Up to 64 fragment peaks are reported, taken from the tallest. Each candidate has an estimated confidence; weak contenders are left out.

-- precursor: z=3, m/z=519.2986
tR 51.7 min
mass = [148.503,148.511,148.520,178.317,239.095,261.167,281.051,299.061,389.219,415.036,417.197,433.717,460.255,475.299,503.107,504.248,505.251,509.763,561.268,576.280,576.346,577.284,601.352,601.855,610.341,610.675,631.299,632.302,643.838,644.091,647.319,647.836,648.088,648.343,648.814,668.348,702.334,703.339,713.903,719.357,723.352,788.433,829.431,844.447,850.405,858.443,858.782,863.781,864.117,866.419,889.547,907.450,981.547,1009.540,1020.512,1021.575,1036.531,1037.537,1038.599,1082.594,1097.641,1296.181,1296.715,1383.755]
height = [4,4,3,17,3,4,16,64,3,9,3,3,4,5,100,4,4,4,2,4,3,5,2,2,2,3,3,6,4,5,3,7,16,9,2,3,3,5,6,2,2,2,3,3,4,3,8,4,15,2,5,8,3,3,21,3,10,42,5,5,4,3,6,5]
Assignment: RSTLTIVTHALTDK (prob. 0.90)
Mods: none
Chemical formula: C67H118N20O22
Theoretical neutral mass: 1554.8730 Da
Error: +0.7 ppm
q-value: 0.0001
Neutral mass: 1554.874 Da
Residues whose order the peaks leave open: T3-L4, I6-T8, H9-A10, L11-D13
Peak identities: 261.167 c2; 460.255 z4; 475.299 c4; 576.346 c5; 668.348 z6; 713.903 c13²⁺; 889.547 c8; 981.547 z9; 1082.594 z10; 1097.641 c10; 1296.715 z12; 1383.755 z13

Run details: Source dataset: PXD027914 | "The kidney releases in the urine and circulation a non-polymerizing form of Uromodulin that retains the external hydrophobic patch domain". The study asks whether a non-polymerizing form of uromodulin that keeps the external hydrophobic patch (THP+EHP) exists in urine and serum. Uromodulin was immunoprecipitated from human urine (after removing polymerizing THP) or from serum and digested with trypsin or chymotrypsin to map its C terminus by LC-MS/MS with different fragmentation modes. Experimental condition: organism: Homo sapiens; method: Orbitrap Fusion Lumos, trypsin digest, EThcD. Cleavage enzyme: trypsin. Fragment ions were generated by EThcD.